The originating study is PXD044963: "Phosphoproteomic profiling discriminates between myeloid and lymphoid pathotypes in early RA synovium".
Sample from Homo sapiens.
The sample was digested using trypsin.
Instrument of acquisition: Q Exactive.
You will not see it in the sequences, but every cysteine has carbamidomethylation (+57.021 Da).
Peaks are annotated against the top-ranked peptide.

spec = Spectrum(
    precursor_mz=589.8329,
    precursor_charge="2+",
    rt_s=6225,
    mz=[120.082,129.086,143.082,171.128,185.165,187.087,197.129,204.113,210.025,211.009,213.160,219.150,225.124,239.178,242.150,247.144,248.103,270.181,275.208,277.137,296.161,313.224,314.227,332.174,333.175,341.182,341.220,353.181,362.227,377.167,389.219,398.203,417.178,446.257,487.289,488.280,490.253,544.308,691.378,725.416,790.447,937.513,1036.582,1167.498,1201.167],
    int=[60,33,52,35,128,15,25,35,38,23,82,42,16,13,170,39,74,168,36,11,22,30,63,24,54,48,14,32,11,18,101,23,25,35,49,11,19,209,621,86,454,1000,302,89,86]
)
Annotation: immonium F at 120.082, b1 at 143.082, internal VF-CO at 219.150, b2 at 242.150, internal VF at 247.144, y2 at 275.208, internal PDK at 341.182, b3 at 389.219, internal GPDK at 398.203, internal FGPD at 417.178, y4 at 487.289, y5 at 544.308, y6 at 691.378, y7 at 790.447, y8 at 937.513, y9 at 1036.582
Peptide: [+43.0058]-VVFVFGPDKK
Confidence: 0.85
Elemental formula: C57H87N13O14 | Monoisotopic mass: 1177.6495 Da | Precursor mass error: +1.4 ppm | Share of listed intensity explained: 71% | Bonds covered: 7 of 9 | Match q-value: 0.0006 | Protein match: Peroxiredoxin-6 (PRDX6, P30041) | Position in protein: 133-142 | Taxon: Homo sapiens | Precursor neutral mass: 1177.651 Da | Residues the ladder does not order: P7-D8